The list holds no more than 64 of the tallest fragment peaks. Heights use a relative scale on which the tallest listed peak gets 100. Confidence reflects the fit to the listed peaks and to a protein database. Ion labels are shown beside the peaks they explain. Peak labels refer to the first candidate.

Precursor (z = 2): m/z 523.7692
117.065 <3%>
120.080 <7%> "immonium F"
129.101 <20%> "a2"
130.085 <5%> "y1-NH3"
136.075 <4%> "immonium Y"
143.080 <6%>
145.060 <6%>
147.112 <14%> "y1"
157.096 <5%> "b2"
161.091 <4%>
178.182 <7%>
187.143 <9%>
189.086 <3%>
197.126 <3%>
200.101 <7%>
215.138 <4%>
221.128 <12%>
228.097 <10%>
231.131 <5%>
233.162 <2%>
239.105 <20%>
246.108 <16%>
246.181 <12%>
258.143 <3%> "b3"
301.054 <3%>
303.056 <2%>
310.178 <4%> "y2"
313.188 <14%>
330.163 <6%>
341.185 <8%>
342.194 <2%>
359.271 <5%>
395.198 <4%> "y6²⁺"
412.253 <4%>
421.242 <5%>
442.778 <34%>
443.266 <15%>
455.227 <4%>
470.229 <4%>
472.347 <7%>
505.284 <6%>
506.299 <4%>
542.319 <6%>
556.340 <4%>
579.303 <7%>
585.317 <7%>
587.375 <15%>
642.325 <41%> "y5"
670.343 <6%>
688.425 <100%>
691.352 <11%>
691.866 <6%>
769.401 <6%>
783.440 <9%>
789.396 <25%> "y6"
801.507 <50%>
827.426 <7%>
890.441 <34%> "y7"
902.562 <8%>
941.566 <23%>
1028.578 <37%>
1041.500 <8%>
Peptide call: GVTFGFQYK
How sure: 98%
Molecular formula: C51H71N11O13; Calculated mass: 1045.5233 Da; Precursor mass error: +0.5 ppm; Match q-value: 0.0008; Protein's organism: Drosophila melanogaster; Order taken from the database: G1-V2, G5-Q7

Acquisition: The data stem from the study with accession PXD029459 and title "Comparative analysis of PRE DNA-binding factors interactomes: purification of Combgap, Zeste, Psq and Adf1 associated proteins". Taxon: Drosophila melanogaster. Affinity purification coupled to mass spectrometry was used to identify proteins associated with four Polycomb Response Element DNA-binding factors (Combgap, Psq, Zeste and Adf1) in Drosophila. Nuclear extracts from S2 cells were immunoprecipitated with polyclonal antibodies against each factor or with non-immune rabbit IgG as a control, each in triplicate. The sample: strain: S2 cells; material: nuclear extract; extract: immunoprecipitation eluate. Digested with trypsin. Instrument = Orbitrap Fusion Lumos.